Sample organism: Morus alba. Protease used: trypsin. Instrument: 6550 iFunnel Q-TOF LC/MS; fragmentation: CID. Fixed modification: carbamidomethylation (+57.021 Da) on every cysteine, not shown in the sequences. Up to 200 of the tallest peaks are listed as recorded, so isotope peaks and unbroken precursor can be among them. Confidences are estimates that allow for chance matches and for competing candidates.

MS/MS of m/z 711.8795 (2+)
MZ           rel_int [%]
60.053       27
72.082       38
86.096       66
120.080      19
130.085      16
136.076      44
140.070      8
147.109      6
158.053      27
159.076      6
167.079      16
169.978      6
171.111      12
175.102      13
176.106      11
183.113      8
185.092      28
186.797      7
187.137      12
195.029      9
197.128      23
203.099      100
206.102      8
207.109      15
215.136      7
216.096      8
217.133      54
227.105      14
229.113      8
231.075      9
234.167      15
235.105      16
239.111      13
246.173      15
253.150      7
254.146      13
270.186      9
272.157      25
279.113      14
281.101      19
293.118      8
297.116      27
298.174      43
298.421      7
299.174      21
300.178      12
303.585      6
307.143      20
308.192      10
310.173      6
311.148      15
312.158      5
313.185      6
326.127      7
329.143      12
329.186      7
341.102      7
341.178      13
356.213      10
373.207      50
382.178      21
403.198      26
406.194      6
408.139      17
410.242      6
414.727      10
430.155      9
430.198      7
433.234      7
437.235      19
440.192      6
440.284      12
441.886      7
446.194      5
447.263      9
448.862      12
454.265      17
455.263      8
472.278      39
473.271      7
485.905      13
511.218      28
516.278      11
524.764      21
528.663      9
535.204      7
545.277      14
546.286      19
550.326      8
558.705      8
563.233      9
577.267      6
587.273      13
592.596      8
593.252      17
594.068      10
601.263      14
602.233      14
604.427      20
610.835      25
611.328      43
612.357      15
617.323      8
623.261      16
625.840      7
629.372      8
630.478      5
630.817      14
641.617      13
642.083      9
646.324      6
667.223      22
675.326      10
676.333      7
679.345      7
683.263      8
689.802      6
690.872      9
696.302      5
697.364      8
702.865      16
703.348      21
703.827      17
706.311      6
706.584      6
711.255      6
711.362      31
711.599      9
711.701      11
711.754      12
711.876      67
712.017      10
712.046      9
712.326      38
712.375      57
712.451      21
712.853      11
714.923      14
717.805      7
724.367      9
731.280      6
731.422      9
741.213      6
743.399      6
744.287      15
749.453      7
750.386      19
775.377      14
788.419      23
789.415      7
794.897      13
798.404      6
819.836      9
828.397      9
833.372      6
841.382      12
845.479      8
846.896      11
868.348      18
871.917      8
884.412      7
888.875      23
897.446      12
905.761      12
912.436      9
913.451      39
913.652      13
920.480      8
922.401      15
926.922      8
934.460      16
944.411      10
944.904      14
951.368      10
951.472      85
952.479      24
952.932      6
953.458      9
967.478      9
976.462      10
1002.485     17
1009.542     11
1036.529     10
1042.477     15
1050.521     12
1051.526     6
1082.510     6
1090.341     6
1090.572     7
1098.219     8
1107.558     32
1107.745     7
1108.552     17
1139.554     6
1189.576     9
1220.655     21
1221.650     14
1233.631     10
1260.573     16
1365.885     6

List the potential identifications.
TTIGVYLEDNAVK, 0.99

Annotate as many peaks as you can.
imm V at 72.08 | imm L/I at 86.10 | y1-NH3 at 130.09 | imm Y at 136.08 | b2-H2O at 185.09 | b2 at 203.10 | b3-H2O at 298.17 | b4 at 373.21 | int YLE at 406.19 | int EDNA at 430.16 | b5-H2O at 454.27 | b5 at 472.28 | y10-H2O++ at 545.28 | y5 at 546.29 | y11++ at 610.84 | b6-H2O at 617.32 | y6 at 675.33 | y6 iso1 at 676.33 | precursor-H2O++ at 702.87 | precursor-NH3++ at 703.35 | precursor++ at 711.88 | y7 at 788.42 | y8-NH3 at 934.46 | y8 at 951.47 | y8 iso1 at 952.48 | y10 at 1107.56 | y10 iso1 at 1108.55 | y11 at 1220.66 | y11 iso1 at 1221.65

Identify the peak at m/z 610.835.
m/z 610.835 represents y11++, namely the last 11 residues (IGVYLEDNAVK), charge 2+.

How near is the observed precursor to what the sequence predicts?
The mass error is +3.0 ppm, as the calculated m/z is 711.8774.

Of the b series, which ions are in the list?
b2, b4 and b5.

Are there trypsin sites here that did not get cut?
No, none.